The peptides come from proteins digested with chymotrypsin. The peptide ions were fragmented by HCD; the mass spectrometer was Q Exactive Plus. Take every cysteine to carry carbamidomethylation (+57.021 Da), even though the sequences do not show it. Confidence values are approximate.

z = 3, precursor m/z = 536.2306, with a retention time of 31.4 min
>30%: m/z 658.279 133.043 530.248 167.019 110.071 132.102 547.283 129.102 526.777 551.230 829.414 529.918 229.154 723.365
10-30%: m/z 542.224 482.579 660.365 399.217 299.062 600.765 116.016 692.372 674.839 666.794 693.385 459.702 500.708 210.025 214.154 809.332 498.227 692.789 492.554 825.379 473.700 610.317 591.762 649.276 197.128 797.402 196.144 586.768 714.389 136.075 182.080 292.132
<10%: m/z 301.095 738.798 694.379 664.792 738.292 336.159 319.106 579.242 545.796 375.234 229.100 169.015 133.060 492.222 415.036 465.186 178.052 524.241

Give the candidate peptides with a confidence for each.
ASCMHRQETVDCL [99%]

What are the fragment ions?
imm(H) 110.071
y1 132.102
imm(C(cam)) 133.043
y2 292.132
b3-H2O 301.095
b3 319.106
b8^2 500.708
b9-H2O^2 542.224
b9^2 551.230
b10-H2O^2 591.762
b10^2 600.765
b11-H2O^2 649.276
b11^2 658.279
b12^2 738.292
b12^2 13C 738.798

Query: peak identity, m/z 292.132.
m/z 292.132 is identified as y2, representing the last 2 residues (CL), charge 1+.